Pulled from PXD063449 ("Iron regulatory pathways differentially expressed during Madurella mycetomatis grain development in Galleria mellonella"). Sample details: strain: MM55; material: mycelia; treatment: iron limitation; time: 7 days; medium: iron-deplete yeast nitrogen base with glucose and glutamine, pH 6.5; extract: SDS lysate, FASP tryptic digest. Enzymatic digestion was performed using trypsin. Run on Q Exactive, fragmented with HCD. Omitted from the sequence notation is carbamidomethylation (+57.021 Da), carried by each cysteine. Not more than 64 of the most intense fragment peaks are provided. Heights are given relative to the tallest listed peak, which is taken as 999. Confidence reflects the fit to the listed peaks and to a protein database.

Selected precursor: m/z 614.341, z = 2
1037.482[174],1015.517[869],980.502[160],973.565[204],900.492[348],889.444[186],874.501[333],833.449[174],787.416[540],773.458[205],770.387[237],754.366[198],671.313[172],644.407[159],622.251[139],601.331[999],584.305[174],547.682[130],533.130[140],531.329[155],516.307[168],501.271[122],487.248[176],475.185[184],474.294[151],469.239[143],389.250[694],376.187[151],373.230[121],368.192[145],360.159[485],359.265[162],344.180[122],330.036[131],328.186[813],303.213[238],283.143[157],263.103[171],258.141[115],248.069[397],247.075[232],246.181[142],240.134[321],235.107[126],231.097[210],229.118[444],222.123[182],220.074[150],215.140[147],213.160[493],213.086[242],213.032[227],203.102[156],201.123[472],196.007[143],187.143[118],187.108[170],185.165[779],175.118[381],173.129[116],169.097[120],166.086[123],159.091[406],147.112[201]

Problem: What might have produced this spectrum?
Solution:
#1 VIDIWPDLTR	high

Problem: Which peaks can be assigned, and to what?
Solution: 175.118 y1; 389.250 y3; 601.331 y5; 787.416 y6; 900.492 y7; 1015.517 y8; 213.160 b2; 328.186 b3; 487.248 y4-NH3; 584.305 y5-NH3; 770.387 y6-NH3; 185.165 a2; 187.143 internal-LT-CO; 201.123 internal-ID-CO; 213.086 internal-PD; 215.140 internal-LT; 229.118 internal-ID; 159.091 imm. W

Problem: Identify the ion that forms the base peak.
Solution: At m/z 601.331 the ion is y5, which denotes the last 5 residues (PDLTR), charge 1+.